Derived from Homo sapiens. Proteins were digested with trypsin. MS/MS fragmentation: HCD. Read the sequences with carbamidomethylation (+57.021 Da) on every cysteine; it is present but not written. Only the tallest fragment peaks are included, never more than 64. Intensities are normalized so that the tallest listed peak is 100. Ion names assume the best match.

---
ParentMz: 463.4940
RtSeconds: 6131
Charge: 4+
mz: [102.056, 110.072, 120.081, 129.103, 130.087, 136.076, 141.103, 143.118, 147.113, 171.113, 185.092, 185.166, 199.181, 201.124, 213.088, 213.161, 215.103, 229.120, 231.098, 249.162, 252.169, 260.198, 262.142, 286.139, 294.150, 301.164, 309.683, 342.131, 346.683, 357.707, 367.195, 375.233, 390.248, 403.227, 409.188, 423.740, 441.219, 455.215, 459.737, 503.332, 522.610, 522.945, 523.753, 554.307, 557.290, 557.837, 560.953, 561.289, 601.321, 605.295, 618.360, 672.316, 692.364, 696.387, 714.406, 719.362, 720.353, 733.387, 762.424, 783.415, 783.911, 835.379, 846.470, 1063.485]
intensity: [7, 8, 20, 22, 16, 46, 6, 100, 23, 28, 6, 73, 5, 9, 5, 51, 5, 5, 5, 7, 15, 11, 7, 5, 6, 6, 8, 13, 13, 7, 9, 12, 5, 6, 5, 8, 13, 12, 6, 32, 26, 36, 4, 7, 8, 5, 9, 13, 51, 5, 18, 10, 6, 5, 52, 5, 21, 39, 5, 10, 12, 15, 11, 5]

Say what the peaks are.
  129.103 y1-H2O
  130.087 y1-NH3
  136.076 imm. Y
  143.118 a2
  147.113 y1
  171.113 b2
  185.092 int. DP-CO
  201.124 int. LD-CO
  213.088 int. DP
  215.103 int. VD
  229.120 int. LD
  252.169 y4++
  286.139 b3
  309.683 y5++
  367.195 y6++
  390.248 y3
  423.740 y7++
  503.332 y4
  522.610 y13+++
  522.945 y13+++ isotope
  557.290 int. PMRAT
  560.953 y14+++
  561.289 y14+++ isotope
  618.360 y5
  720.353 int. PMRATY
  733.387 y6
  783.415 y13++
  783.911 y13++ isotope
  846.470 y7

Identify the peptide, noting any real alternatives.
AVDPMRATYLDDLRSK (0.99)

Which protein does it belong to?
Geranylgeranyl transferase type-2 subunit alpha (RABGGTA, Q92696), residues 413 to 428.